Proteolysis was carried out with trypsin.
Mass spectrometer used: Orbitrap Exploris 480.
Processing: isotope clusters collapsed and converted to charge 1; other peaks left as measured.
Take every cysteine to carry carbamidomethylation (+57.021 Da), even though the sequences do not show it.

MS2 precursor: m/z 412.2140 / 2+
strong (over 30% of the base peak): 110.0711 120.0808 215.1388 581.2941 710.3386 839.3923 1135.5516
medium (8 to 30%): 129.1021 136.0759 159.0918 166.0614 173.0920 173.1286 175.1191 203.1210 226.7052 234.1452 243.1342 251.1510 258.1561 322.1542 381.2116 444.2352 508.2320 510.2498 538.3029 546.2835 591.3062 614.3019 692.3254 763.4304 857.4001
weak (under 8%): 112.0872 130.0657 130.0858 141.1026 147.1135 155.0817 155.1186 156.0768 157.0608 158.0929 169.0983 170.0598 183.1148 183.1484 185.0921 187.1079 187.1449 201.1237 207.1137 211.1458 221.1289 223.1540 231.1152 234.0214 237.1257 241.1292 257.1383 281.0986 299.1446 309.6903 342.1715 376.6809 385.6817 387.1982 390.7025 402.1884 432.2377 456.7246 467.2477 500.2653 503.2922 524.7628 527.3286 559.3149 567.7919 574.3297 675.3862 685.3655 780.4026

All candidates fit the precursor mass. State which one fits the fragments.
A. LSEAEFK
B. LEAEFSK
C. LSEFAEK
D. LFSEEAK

Option: B; peptide: LEAEFSK.

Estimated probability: 0.98
Assignments:
  120.0808 F immonium
  581.2941 y(5)
  710.3386 y(6)
  215.1388 a(2)
  129.1021 y(1)-H2O
  243.1342 b(2)
  381.2116 y(3)
  234.1452 y(2)
  692.3254 y(6)-H2O
  510.2498 y(4)
  147.1135 y(1)
  130.0858 y(1)-NH3